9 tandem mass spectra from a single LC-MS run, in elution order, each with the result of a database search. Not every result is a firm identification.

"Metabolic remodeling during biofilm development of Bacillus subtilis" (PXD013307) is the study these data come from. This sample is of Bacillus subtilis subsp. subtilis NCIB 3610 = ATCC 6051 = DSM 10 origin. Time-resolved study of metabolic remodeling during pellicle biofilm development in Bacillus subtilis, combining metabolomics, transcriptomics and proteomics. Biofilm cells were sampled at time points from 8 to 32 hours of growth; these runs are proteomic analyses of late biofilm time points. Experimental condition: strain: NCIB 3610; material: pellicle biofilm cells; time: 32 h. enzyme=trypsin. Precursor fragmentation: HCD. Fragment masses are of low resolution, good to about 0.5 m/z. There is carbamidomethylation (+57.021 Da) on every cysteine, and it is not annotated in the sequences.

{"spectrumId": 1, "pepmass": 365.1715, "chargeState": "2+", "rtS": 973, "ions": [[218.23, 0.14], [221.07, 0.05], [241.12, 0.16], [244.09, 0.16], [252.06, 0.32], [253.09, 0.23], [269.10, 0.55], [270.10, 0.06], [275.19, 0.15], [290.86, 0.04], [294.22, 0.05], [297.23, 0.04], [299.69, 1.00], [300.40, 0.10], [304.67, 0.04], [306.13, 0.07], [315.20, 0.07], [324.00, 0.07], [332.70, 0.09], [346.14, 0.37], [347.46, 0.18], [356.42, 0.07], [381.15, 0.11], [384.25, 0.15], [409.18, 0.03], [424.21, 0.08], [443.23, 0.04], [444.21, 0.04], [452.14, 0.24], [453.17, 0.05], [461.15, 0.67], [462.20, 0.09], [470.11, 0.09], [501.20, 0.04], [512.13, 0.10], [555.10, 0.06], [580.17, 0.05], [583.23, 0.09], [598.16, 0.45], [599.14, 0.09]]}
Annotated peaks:
218.23	y2 +AK
275.19	y3 +G
346.14	y4 +A
461.15	y5 +D
598.16	y6 +H
299.69	y6(2+)
269.10	b2 +MH
384.25	b3 +D
512.13	b5 +AG
583.23	b6 +A
443.23	y5-H2O
444.21	y5-NH3
241.12	a2
462.20	y5+i
599.14	y6+i
Leading candidate: MHDAGAK
P(correct): 99%
Precursor error: +1.2 ppm
Backbone bonds with an ion: 6 of 6
Termini: one end was not made by the enzyme

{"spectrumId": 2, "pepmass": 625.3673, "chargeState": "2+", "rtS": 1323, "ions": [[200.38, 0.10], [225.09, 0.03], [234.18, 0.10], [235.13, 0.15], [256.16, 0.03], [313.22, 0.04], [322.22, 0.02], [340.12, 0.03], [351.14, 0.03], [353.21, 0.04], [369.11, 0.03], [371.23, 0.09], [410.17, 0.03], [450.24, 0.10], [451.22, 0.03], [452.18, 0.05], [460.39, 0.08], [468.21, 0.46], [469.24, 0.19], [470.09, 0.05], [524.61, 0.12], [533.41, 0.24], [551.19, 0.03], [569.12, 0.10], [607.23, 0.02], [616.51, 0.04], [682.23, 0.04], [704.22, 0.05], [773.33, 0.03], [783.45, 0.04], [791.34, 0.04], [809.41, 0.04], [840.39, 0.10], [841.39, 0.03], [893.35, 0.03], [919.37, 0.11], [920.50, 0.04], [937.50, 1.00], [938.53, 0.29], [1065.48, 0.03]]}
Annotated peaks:
234.18	y2 +SK
371.23	y3 +H
468.21	y4 +P
682.23	y6 +IT
783.45	y7 +T
840.39	y8 +G
937.50	y9 +P
1065.48	y10 +K
533.41	y10(2+)
313.22	b3 +LAK
410.17	b4 +P
353.21	y3-H2O
460.39	y9-H2O(2+)
450.24	b5-NH3 or y4-H2O
569.12	y11(2+) or y5
616.51	precursor-H2O(2+)
469.24	y4+i
841.39	y8+i
938.53	y9+i
Leading candidate: LAKPGTITPHSK
P(correct): 99%
Precursor error: +0.8 ppm
Backbone bonds with an ion: 8 of 11
Termini: one end was not made by the enzyme

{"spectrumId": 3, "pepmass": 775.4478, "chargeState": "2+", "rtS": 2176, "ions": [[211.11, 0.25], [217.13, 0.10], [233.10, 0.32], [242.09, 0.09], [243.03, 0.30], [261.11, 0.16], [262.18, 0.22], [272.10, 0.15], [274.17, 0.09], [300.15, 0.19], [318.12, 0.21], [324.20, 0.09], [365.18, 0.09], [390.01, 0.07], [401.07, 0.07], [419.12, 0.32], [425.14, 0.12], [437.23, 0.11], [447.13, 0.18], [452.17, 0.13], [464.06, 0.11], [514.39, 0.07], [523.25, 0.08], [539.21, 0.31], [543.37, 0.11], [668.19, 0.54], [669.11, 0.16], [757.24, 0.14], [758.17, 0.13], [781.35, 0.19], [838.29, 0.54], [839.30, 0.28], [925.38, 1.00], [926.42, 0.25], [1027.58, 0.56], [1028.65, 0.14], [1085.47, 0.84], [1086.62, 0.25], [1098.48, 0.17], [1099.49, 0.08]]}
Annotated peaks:
272.10	y2 +PR
1027.58	y10
514.39	y10(2+)
1098.48	y11 +A
211.11	b2 +PI
324.20	b3 +I
452.17	b4 +Q
523.25	b5 +A
781.35	y8-H2O
1028.65	y10+i
1099.49	y11+i
Leading candidate: PIIQAPMAGGITKPR
P(correct): 75%

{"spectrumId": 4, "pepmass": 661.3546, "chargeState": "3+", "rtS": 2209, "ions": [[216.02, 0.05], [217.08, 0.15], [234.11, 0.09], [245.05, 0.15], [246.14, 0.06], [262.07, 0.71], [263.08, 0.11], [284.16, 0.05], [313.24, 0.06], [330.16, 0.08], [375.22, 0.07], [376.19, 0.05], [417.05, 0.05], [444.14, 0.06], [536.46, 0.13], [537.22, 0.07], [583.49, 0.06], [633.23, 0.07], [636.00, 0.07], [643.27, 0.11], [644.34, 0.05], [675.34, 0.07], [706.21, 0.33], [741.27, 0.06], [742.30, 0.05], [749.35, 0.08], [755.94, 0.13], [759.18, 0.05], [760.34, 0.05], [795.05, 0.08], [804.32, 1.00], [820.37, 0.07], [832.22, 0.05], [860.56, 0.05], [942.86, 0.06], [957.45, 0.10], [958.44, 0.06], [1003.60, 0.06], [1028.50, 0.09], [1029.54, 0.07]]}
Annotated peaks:
749.35	y6
820.37	y7 +A
957.45	y8 +H
1028.50	y9 +A
583.49	y10(2+) +H
706.21	y13(2+) +SGT
804.32	y15(2+) +PV
536.46	y15(3+)
860.56	y16(2+) +I
262.07	b2 +FN
330.16	b6(2+)
245.05	b2-NH3
234.11	a2
958.44	y8+i
1029.54	y9+i
Leading candidate: FNIPVSGTHAHALVQAYR selected as M+1
P(correct): 99%
Backbone bonds with an ion: 9 of 17

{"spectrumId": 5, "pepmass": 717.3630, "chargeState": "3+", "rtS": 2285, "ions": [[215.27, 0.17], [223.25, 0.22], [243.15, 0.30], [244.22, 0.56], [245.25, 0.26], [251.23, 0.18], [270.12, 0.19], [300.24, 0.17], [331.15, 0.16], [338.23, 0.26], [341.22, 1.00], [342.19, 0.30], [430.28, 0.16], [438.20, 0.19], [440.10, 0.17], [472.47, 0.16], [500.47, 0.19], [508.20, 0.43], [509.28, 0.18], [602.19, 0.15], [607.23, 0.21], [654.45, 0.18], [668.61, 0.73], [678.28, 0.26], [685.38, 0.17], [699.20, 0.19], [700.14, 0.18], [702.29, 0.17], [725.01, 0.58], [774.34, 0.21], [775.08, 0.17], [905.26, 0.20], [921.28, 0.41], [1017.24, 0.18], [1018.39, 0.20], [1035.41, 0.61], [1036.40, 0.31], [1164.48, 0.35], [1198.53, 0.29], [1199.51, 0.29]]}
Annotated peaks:
244.22	y2 +PK
341.22	y3 +P
602.19	y5 +FN
270.12	b2 +RI
430.28	b3 +C
1035.41	b9
1198.53	b10 +Y
725.01	b12(2+) +HL
774.34	b13(2+) +V
905.26	b15(2+) +FN
438.20	y4-NH3
668.61	b11(2+) or b17(3+)
1036.40	b9+i
Leading candidate: RICSVCGTTYHLVFNPPK selected as M+1
P(correct): 95%
Backbone bonds with an ion: 8 of 17

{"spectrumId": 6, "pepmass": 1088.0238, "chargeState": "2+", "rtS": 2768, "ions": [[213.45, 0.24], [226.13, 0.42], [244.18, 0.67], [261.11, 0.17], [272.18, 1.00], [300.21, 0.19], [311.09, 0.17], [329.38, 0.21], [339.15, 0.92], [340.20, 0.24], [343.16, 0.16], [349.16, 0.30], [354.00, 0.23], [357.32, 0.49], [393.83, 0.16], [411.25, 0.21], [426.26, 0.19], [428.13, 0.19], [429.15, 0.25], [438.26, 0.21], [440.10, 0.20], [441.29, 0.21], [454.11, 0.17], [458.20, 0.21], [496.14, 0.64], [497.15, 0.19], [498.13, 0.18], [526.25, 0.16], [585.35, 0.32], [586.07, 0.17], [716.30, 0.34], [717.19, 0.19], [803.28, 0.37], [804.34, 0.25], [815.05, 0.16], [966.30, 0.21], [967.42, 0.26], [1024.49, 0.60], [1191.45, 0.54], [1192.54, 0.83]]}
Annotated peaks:
349.16	y3 +SSR
496.14	y4 +F
716.30	y6 +GY
803.28	y7 +S
966.30	y8 +Y
1191.45	y10 +PQ
244.18	b3 +GVS
357.32	b4 +I
585.35	b6 +VE
226.13	b3-H2O
339.15	b4-H2O
438.26	b5-H2O
1192.54	b13-NH3
428.13	a5
497.15	y4+i
717.19	y6+i
804.34	y7+i
Leading candidate: GVSIVEGGDIGPQYSGYFSSR
P(correct): 90%
Precursor error: +2.3 ppm
Backbone bonds with an ion: 9 of 20
Termini: one end was not made by the enzyme

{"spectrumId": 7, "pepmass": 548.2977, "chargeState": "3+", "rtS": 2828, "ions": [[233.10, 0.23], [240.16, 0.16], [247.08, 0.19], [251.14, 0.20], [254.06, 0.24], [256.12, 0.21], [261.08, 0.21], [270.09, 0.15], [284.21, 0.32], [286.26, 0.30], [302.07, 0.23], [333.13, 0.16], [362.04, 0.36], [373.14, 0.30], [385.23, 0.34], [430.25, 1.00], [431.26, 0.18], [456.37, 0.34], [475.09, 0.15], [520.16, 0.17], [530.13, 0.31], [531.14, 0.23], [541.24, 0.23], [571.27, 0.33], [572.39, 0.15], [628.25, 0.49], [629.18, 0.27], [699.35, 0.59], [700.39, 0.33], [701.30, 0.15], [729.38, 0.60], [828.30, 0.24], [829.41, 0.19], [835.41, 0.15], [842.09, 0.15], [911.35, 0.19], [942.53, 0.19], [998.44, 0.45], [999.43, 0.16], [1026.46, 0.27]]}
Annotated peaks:
571.27	y4
286.26	y4(2+)
628.25	y5 +G
699.35	y6 +A
828.30	y7 +E
572.39	y4+i
700.39	y6+i
Leading candidate: AKEPFQLEAGPLWR selected as M+1
P(correct): 85%
Backbone bonds with an ion: 4 of 13

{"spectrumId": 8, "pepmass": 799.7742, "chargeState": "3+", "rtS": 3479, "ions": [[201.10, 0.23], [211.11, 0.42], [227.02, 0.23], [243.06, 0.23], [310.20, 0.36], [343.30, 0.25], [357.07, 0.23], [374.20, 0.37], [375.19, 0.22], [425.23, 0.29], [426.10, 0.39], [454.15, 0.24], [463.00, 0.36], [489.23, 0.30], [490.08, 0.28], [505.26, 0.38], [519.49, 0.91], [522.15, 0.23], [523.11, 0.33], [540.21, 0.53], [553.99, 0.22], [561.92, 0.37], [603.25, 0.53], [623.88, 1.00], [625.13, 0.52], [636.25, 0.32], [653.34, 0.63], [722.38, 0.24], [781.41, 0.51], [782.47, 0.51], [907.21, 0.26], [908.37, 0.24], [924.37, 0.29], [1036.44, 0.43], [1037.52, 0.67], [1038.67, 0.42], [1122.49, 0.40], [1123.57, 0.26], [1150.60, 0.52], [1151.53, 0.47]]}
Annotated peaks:
522.15	y4
722.38	y6 +VT
1036.44	y9 +ENA
623.88	y11(2+) +PI
924.37	b7
463.00	b7(2+)
1037.52	b8 +L
519.49	b8(2+)
1150.60	b9 +I
907.21	y8 or b7-NH3
1038.67	b8+i
1151.53	b9+i
Leading candidate: KYREFAELIPIENAVTYLAR selected as M+1
P(correct): 90%
Backbone bonds with an ion: 6 of 19

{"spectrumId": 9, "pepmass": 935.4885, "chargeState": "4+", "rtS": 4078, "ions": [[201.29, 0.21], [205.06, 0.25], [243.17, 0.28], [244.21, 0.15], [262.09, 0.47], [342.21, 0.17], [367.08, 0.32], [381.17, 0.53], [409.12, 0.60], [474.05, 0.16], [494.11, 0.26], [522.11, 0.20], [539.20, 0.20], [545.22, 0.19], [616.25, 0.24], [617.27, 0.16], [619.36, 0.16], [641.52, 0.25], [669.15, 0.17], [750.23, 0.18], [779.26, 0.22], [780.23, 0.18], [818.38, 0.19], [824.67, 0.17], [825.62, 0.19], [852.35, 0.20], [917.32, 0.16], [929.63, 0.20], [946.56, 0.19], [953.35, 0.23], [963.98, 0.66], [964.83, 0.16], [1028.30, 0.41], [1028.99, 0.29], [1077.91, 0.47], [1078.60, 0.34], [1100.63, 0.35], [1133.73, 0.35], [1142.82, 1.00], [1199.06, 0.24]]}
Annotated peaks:
545.22	y5
616.25	y6 +A
779.26	y7 +Y
825.62	y14(2+)
946.56	y17(2+) +AGN
669.15	y18(3+) +L
818.38	b7
243.17	y2-H2O
342.21	y3-H2O
Leading candidate: IYDQLNAIAPTVFAESLAGNWKDNLTLYANAVNK selected as M+1
P(correct): 60%